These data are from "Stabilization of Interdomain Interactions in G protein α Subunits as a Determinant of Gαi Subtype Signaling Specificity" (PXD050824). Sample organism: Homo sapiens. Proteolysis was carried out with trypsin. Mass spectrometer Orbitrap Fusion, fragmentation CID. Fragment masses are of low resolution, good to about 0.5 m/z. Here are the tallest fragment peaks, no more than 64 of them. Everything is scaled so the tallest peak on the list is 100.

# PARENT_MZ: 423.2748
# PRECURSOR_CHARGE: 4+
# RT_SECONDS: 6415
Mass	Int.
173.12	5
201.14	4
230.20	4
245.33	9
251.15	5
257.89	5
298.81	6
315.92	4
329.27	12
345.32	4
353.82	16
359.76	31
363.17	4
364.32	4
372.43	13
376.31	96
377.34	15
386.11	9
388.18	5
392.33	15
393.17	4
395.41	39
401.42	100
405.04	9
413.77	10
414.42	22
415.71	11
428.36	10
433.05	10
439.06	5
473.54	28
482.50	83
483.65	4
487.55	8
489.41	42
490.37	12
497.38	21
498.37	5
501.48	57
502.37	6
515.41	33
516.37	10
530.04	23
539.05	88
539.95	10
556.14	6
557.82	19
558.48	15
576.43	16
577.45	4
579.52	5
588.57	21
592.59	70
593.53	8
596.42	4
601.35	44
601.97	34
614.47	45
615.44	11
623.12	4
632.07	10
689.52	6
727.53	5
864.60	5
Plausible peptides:
#1 (+229.16)-VVSVLHHLSIK(+229.16) (0.99)
Mods: a TMT 6/10/11-plex tag on the N-terminus and a TMT 6/10/11-plex tag on K11; Monoisotopic mass: 1689.0707 Da; Error: -0.4 ppm; Matched intensity: 76%; Source protein: Liprin-beta-1 (PPFIBP1, Q86W92); Residues: 763-773; Residues the ladder does not order: none
Peak labels:
ion	m/z
y1	376.31
y2	489.41
y2++	245.33
y3	576.43
y4	689.52
y4++	345.32
y5++	413.77
y6++	482.50
y7++	539.05
y7+++	359.76
y8++	588.57
y9++	632.07
b1	329.27
b2	428.36
b3	515.41
b4	614.47
b5	727.53
b6	864.60
b6++	433.05
b7++	501.48
b8++	557.82
b8+++	372.43
b9++	601.35
b9+++	401.42
y7-H2O++	530.04
y8-H2O++	579.52
b3-H2O	497.38
b4-H2O	596.42
b9-H2O++	592.59
y1 iso1	377.34
y2 iso1	490.37
b3-H2O iso1	498.37
b3 iso1	516.37
y3 iso1	577.45
b4 iso1	615.44